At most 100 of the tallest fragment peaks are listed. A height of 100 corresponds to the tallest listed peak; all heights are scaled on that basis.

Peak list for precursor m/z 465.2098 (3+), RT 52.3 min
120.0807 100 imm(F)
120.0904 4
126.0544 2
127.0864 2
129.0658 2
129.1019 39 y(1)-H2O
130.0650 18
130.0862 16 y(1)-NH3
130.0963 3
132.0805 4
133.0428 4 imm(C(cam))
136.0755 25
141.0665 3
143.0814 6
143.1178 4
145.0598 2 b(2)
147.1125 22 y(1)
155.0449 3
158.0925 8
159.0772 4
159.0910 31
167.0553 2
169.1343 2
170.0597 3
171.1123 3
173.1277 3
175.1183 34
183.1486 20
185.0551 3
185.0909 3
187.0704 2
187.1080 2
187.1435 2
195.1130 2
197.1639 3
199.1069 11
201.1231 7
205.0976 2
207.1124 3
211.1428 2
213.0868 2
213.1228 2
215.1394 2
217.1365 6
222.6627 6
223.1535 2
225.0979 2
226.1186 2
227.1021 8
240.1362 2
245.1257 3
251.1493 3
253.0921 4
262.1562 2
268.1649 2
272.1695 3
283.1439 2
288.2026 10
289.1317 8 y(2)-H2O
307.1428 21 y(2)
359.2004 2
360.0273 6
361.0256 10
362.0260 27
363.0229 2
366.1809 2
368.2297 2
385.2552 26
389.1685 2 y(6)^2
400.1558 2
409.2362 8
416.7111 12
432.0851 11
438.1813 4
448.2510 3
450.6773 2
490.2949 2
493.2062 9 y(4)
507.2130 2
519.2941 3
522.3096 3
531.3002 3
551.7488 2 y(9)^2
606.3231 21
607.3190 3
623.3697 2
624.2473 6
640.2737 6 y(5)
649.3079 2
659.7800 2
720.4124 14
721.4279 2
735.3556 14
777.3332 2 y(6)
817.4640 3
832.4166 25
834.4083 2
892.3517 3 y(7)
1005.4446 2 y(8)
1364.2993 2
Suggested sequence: GSFPLDHFGEC[Carbamidomethyl]K
Assignment confidence: 99%
PTMs: carbamidomethylation on C11
Formula: C62H88N16O19S
Theoretical neutral mass: 1392.6132 Da
Mass error: -4.1 ppm
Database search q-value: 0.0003
Observed mass: 1392.608 Da
Order not shown by the fragments: G1-S2, G9-E10

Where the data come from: The sample analysed here came from Mus musculus. Sample details: material: male germ cells; fraction: fraction 2. Protein cleavage by trypsin. These are HCD spectra acquired on Q Exactive HF.